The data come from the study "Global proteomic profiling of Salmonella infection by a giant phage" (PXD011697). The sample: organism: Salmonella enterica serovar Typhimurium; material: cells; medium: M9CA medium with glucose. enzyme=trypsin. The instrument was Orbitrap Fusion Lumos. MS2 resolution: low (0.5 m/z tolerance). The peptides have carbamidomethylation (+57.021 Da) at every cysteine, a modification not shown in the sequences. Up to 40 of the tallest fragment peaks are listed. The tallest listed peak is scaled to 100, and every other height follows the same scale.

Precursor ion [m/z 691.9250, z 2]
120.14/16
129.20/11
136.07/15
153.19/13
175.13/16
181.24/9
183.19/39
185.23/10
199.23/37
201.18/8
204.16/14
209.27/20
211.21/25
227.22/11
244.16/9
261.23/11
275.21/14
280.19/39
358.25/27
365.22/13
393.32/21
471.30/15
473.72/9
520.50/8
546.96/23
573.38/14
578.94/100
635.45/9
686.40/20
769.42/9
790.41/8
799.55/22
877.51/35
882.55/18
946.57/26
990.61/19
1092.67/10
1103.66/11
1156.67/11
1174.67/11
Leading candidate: LIPLM(+15.99)ILNALAGK (almost certain)
PTMs: oxidation on M5
Elemental formula: C64H115N15O16S
Theoretical neutral mass: 1381.8367 Da
Error: -0.9 ppm
Share of listed intensity explained: 42%
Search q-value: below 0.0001
Observed mass: 1381.835 Da
Order not fixed by the main ion series: P3-L4, N8-L10, G12-K13
Fragment matches:
120.14/16 [?]
129.20/11 [y1-H2O]
136.07/15 [?]
153.19/13 [?]
175.13/16 [?]
181.24/9 [?]
183.19/39 [?]
185.23/10 [?]
199.23/37 [a2]
201.18/8 [?]
204.16/14 [y2]
209.27/20 [b2-H2O]
211.21/25 [?]
227.22/11 [b2]
244.16/9 [?]
261.23/11 [?]
275.21/14 [y3]
280.19/39 [?]
358.25/27 [?]
365.22/13 [?]
393.32/21 [?]
471.30/15 [?]
473.72/9 [y9++]
520.50/8 [?]
546.96/23 [?]
573.38/14 [y6]
578.94/100 [y11++]
635.45/9 [y12++]
686.40/20 [y7]
769.42/9 [?]
790.41/8 [?]
799.55/22 [y8]
877.51/35 [?]
882.55/18 [?]
946.57/26 [y9]
990.61/19 [?]
1092.67/10 [?]
1103.66/11 [?]
1156.67/11 [y11]
1174.67/11 [?]